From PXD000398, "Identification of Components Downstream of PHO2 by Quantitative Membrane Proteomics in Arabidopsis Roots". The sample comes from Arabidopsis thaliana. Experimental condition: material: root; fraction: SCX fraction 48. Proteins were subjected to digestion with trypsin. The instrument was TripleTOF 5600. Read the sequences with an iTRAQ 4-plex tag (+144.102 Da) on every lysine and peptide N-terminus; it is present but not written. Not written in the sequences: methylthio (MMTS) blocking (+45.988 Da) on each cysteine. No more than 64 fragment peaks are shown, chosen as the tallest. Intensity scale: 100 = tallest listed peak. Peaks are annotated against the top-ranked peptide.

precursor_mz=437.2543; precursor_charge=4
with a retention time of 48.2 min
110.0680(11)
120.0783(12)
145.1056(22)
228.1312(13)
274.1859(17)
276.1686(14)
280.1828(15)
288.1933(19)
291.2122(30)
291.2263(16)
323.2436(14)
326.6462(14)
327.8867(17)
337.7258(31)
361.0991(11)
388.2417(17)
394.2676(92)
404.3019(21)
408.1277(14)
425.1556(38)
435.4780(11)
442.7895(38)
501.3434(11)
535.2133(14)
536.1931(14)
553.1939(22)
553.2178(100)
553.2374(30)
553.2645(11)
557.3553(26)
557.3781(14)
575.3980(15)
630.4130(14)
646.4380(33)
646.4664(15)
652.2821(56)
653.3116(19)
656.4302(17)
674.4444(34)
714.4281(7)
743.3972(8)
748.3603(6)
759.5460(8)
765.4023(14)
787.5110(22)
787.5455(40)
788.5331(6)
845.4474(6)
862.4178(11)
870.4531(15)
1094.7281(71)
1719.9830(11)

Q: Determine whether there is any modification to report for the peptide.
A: Modifications to report: none.

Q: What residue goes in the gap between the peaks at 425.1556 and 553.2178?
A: They sit 128.0622 apart, and that matches glutamine (Q) (residue mass 128.0586).

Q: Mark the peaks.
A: 276.1686 = y2 +TR; 425.1556 = y3 +C; 553.2178 = y4 +Q; 652.2821 = y5 +V; 326.6462 = y5²⁺; 862.4178 = y7 +PL; 288.1933 = b3²⁺ +KGT; 674.4444 = b4 +V; 337.7258 = b4²⁺; 394.2676 = b5²⁺ +L; 442.7895 = b6²⁺ +P; 1094.7281 = b8 +PL; 535.2133 = y4-H2O; 536.1931 = y4-NH3; 748.3603 = y6-NH3; 557.3553 = b3-H2O; 656.4302 = b4-H2O; 228.1312 = internal-VQ

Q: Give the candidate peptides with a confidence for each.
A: KGTVLPPLVQCTR (high, 99%)

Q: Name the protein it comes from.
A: Protein COBRA (COB, Q94KT8), residues 283 to 295.

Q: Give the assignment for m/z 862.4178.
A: For m/z 862.4178, the assignment is y7: the last 7 residues (PLVQCTR), charge 1+.